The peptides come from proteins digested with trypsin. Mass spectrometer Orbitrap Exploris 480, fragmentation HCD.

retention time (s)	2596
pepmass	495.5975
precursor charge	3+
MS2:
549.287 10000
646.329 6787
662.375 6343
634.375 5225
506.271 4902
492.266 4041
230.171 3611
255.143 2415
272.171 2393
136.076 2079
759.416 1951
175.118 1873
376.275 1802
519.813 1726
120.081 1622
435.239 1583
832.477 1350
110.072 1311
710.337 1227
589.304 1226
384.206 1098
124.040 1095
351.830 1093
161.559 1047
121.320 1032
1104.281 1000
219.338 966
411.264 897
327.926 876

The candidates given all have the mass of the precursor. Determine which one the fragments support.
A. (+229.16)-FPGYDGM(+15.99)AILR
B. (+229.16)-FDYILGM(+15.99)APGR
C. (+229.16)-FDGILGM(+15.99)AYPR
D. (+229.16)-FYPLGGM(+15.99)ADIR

(+229.16)-FDGILGM(+15.99)AYPR, labeled C. For the b and y ions, the match counts are 1 for A, 2 for B, 9 for C and 1 for D.

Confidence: confident
Fragment assignments: 120.081 [immonium F]; 136.076 [immonium Y]; 175.118 [y1]; 230.171 [tag ion]; 255.143 [y2-NH3]; 272.171 [y2]; 435.239 [y3]; 492.266 [b2]; 506.271 [y4]; 549.287 [b3]; 634.375 [a4]; 646.329 [y6-CH4SO]; 662.375 [b4]; 710.337 [y6]; 759.416 [y7-CH4SO]; 832.477 [b6]